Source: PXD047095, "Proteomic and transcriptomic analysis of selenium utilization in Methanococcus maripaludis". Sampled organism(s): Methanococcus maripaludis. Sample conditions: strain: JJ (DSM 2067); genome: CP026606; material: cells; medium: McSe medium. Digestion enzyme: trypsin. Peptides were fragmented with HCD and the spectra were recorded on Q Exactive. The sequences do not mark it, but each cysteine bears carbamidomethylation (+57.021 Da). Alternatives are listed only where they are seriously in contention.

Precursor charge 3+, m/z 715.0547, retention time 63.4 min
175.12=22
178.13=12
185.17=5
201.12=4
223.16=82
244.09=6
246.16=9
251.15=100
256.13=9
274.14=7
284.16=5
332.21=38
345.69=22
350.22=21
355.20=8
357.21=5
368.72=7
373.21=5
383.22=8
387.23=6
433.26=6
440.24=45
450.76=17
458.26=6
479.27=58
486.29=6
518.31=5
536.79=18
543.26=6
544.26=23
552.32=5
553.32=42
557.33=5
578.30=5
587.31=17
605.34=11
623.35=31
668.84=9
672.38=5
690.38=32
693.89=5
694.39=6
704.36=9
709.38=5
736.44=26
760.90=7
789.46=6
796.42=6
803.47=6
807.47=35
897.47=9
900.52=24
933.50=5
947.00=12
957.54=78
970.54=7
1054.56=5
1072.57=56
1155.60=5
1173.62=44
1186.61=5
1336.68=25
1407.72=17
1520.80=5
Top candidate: HLVTTALAYTN[+0.9840]GPLHLGHAR 0.99
Modifications: deamidation on N11; Intensity explained: 91%; Cleavages seen: 17 of 19; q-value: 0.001; Protein's organism: Methanococcus maripaludis; Precursor neutral mass: 2142.142 Da
Fragment ions:
y1	175.12
internal VT	201.12
a2	223.16
y2	246.16
b2	251.15
internal TTA-H2O	256.13
internal TTA	274.14
b3-H2O	332.21
y6(2+)	345.69
b3	350.22
internal TALA	357.21
b7(2+)	368.72
internal VTTA	373.21
y3	383.22
internal TTAL	387.23
b4-H2O	433.26
y4	440.24
y8(2+)	450.76
y9(2+)	479.27
internal PLHLG	518.31
y10(2+)	536.79
b5	552.32
y5	553.32
y11-H2O(2+)	578.30
y11(2+)	587.31
b6-H2O	605.34
b6	623.35
y12(2+)	668.84
y6	690.38
y13(2+)	704.36
prec-NH3(3+)	709.38
b7	736.44
y14(2+)	760.90
b8-H2O	789.46
y15(2+)	796.42
y7	803.47
b8	807.47
y17(2+)	897.47
y8	900.52
y18(2+)	947.00
y9	957.54
b9	970.54
y10	1072.57
y11-H2O	1155.60
y11	1173.62
b11	1186.61
y12	1336.68
y13	1407.72
y14	1520.80